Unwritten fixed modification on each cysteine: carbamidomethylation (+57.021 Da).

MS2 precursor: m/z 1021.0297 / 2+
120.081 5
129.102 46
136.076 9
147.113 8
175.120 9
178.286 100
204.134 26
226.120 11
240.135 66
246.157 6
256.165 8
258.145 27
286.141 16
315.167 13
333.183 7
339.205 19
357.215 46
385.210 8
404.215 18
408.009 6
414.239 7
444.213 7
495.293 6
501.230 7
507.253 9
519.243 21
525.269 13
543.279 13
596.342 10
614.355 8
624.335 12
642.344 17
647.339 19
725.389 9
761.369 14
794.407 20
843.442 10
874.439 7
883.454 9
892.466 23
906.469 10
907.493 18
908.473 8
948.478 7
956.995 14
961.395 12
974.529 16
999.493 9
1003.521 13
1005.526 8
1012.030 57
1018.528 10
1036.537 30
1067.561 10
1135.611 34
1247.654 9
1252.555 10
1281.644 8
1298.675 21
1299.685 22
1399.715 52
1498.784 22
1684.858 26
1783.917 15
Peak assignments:
y1+ +K: 147.113
y2+ +G: 204.134
y3+ +E: 333.183
y4+ +A: 404.215
y5+ +D: 519.243
y6+ +K: 647.339
y7+ +F: 794.407
y8+ +L: 907.493
y9+ +E: 1036.537
y10+ +V: 1135.611
y11+ +Y: 1298.675
y12+ +T: 1399.715
y13+ +V: 1498.784
y15+ +GE: 1684.858
y16+ +V: 1783.917
y16++: 892.466
b2+ +EK: 258.145
b3+ +V: 357.215
b4+ +G: 414.239
b5+ +E: 543.279
b6+ +V: 642.344
b8+ +TY: 906.469
b9+ +V: 1005.526
b11+ +EL: 1247.654
b11++: 624.335
y1-H2O+: 129.102
y3-H2O+: 315.167
y5-H2O+: 501.230
y9-H2O+: 1018.528
y11-NH3+: 1281.644
y16-H2O++: 883.454
b2-H2O+: 240.135
b3-H2O+: 339.205
b5-H2O+: 525.269
b7-H2O+: 725.389
a6+: 614.355
precursor-H2O++: 1012.030
int VGE: 286.141
int VGEV: 385.210
int KDAE: 444.213
immonium F: 120.081
immonium Y: 136.076
y11+ isotope: 1299.685
Putative peptide: EKVGEVTYVELFKDAEGK
Posterior probability: 99%
Modified residues: none
Molecular formula: C92H145N21O31
Explained intensity: 74%
Bond coverage: 16 of 17
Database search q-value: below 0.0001
Taxon: Mus musculus

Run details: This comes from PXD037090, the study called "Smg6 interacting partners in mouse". The sample was sourced from Mus musculus. Recorded for this sample: material: chromatoid body from testis; genotype: Smg6 germ-cell conditional knockout (Ngn3-Cre); extract: DDX4 immunoprecipitation (chromatoid body isolation). Proteins were subjected to digestion with trypsin. Instrument = LTQ Orbitrap Elite; fragmentation = HCD.